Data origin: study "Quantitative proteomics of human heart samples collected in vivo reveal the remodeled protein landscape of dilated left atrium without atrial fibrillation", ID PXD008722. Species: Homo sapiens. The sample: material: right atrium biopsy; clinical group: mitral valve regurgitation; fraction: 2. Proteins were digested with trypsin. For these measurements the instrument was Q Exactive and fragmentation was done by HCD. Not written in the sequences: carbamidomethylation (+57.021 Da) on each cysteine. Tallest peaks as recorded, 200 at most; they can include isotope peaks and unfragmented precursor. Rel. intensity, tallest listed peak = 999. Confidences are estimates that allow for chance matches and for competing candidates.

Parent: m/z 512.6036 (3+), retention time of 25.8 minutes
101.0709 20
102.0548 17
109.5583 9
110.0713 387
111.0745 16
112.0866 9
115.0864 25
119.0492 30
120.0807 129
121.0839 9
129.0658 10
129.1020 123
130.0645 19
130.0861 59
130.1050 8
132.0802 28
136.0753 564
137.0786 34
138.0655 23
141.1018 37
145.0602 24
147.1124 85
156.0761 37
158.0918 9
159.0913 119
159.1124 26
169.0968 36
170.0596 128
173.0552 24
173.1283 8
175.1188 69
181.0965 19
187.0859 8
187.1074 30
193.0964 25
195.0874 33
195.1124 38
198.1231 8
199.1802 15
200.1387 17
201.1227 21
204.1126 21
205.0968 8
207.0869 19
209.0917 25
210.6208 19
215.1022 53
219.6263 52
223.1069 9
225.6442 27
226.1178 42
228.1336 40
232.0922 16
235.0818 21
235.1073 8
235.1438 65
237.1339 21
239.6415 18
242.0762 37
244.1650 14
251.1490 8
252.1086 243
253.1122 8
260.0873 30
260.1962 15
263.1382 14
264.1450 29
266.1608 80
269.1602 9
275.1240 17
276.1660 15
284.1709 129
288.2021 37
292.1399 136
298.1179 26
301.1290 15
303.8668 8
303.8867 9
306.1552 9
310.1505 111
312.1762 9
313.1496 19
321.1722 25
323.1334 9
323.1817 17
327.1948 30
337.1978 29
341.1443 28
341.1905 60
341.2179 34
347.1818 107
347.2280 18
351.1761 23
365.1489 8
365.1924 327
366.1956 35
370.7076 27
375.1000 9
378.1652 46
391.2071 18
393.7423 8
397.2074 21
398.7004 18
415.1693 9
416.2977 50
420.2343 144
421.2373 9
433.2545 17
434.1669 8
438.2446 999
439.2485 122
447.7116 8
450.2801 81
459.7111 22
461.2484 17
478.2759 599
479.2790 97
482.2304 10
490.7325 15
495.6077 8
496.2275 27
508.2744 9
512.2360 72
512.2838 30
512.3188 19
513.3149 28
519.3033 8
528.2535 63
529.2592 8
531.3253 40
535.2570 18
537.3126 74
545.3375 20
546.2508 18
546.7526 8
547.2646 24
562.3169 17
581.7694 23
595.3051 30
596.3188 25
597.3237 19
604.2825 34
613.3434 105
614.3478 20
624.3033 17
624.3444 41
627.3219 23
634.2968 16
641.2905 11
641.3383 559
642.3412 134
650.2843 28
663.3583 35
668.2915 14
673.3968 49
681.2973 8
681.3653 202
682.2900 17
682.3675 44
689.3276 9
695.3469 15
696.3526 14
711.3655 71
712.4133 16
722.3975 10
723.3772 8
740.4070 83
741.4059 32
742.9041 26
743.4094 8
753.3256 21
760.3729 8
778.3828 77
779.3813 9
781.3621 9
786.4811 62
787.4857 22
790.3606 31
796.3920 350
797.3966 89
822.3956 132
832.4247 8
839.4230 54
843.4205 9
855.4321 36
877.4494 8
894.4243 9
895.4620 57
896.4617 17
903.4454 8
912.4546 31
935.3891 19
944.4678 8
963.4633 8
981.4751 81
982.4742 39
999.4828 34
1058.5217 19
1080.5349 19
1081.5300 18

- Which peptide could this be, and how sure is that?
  {"HNIIYVN[Deamidated]GSVPGHK": "secure, 99%"}

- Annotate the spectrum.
  147.1124,y1
284.1709,y2
341.1905,y3
438.2446,y4
219.6263,y4²⁺
537.3126,y5
269.1602,y5²⁺
624.3444,y6
681.3653,y7
796.3920,y8
398.7004,y8²⁺
895.4620,y9
1058.5217,y10
391.2071,y11³⁺
252.1086,b2
365.1924,b3
478.2759,b4
239.6415,b4²⁺
641.3383,b5
321.1722,b5²⁺
740.4070,b6
370.7076,b6²⁺
855.4321,b7
912.4546,b8
999.4828,b9
695.3469,b13²⁺
129.1020,y1-H2O
130.0861,y1-NH3
266.1608,y2-H2O
323.1817,y3-H2O
420.2343,y4-H2O
663.3583,y7-H2O
778.3828,y8-H2O
877.4494,y9-H2O
235.0818,b2-NH3
347.1818,b3-H2O
461.2484,b4-NH3
722.3975,b6-H2O
723.3772,b6-NH3
981.4751,b9-H2O
1080.5349,b10-H2O
337.1978,a3
450.2801,a4
613.3434,a5
712.4133,a6
145.0602,int(GS)
159.1124,int(SV-CO)
169.0968,int(SV-H2O)
173.0552,int(N[Deamidated]G)
187.1074,int(SV)
195.0874,int(GH)
200.1387,int(NI-CO)
215.1022,int(VN[Deamidated])
228.1336,int(NI)
235.1438,int(YV-CO)
242.0762,int(N[Deamidated]GS-H2O)
260.0873,int(N[Deamidated]GS)
263.1382,int(YV)
292.1399,int(PGH)
341.2179,int(NII)
378.1652,int(YVN[Deamidated])
110.0713,H immonium
136.0753,Y immonium
111.0745,H immonium+i
130.1050,y1-H2O+i
137.0786,Y immonium+i
253.1122,b2+i
366.1956,b3+i
421.2373,y4-H2O+i
439.2485,y4+i
479.2790,b4+i
614.3478,a5+i
642.3412,b5+i
682.3675,y7+i
741.4059,b6+i
779.3813,y8-H2O+i
797.3966,y8+i
896.4617,y9+i
982.4742,b9-H2O+i
1081.5300,b10-H2O+i